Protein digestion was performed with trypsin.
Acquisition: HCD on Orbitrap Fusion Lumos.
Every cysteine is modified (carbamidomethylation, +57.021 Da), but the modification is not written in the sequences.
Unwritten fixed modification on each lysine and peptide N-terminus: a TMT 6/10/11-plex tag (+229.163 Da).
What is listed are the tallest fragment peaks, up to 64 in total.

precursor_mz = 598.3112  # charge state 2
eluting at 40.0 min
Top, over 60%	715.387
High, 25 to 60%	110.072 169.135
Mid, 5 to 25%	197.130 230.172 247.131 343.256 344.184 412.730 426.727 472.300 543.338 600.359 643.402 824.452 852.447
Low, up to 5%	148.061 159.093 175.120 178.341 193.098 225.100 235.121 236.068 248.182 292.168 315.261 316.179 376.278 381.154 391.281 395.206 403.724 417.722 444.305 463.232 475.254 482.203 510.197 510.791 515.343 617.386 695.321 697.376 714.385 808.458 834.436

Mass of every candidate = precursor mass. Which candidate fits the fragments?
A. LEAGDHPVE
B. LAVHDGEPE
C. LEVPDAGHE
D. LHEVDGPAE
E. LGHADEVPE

A.

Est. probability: 0.99
What each peak is: 110.07: H immonium, 148.06: y1, 169.14: internal PV-CO, 197.13: internal PV, 230.17: cleaved tag, 235.12: internal HP, 247.13: y2, 315.26: a1, 343.26: b1, 344.18: y3, 381.15: internal AGDH, 417.72: b6-H2O++, 426.73: b6++, 444.31: a2, 463.23: y4-H2O, 472.30: b2, 475.25: b7++, 515.34: a3, 543.34: b3, 600.36: b4, 697.38: b5-H2O, 715.39: b5, 824.45: a6, 834.44: b6-H2O, 852.45: b6